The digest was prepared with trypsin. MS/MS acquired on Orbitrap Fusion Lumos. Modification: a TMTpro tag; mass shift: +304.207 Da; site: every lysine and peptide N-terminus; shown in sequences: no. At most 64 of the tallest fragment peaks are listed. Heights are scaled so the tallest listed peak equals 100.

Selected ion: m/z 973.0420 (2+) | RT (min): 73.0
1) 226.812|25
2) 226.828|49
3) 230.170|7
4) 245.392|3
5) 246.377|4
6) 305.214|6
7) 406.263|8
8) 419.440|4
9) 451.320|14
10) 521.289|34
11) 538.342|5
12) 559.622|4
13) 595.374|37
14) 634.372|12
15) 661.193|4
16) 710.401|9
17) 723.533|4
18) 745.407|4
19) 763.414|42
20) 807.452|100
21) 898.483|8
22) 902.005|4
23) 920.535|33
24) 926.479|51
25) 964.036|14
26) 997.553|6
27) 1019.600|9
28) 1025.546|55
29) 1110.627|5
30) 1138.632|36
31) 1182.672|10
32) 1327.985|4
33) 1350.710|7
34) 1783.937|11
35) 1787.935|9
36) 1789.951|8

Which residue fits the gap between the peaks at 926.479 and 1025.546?
Peak-to-peak difference 99.067; matches valine (V), residue mass 99.068.

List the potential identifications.
TDLEYVLPDGSK (confidence 0.99)

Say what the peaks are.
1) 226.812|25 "unassigned"
2) 226.828|49 "unassigned"
3) 230.170|7 "unassigned"
4) 245.392|3 "unassigned"
5) 246.377|4 "unassigned"
6) 305.214|6 "whole tag"
7) 406.263|8 "b1"
8) 419.440|4 "unassigned"
9) 451.320|14 "y1"
10) 521.289|34 "b2"
11) 538.342|5 "unassigned"
12) 559.622|4 "unassigned"
13) 595.374|37 "y3"
14) 634.372|12 "b3"
15) 661.193|4 "unassigned"
16) 710.401|9 "y4"
17) 723.533|4 "unassigned"
18) 745.407|4 "b4-H2O"
19) 763.414|42 "b4"
20) 807.452|100 "y5"
21) 898.483|8 "a5"
22) 902.005|4 "unassigned"
23) 920.535|33 "y6"
24) 926.479|51 "b5"
25) 964.036|14 "prec-H2O++"
26) 997.553|6 "a6"
27) 1019.600|9 "y7"
28) 1025.546|55 "b6"
29) 1110.627|5 "unassigned"
30) 1138.632|36 "b7"
31) 1182.672|10 "y8"
32) 1327.985|4 "unassigned"
33) 1350.710|7 "b9"
34) 1783.937|11 "unassigned"
35) 1787.935|9 "unassigned"
36) 1789.951|8 "unassigned"